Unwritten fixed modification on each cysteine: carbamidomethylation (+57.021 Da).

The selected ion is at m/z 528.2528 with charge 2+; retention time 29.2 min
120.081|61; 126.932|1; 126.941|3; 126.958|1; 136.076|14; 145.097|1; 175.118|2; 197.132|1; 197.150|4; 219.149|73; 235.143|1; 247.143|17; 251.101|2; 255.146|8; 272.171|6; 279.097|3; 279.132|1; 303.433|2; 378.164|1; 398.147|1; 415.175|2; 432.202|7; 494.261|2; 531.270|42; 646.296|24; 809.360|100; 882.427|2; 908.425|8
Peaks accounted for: 120.081 -> imm. F; 136.076 -> imm. Y; 175.118 -> y1; 219.149 -> a2; 247.143 -> b2; 251.101 -> internal YD-CO; 255.146 -> y2-NH3; 272.171 -> y2; 279.097 -> internal YD; 378.164 -> internal VYD; 415.175 -> y3-NH3; 432.202 -> y3; 531.270 -> y4; 646.296 -> y5; 809.360 -> y6; 908.425 -> y7
ID: FVYDVCPR (0.99)
Theoretical neutral mass: 1054.4906 Da; Precursor error: +0.4 ppm; Share of listed intensity explained: 95%; Bond coverage: 7 of 7; Observed mass: 1054.491 Da; Order taken from the database: none

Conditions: Proteins were cut into peptides with trypsin. Fragmentation was done with HCD.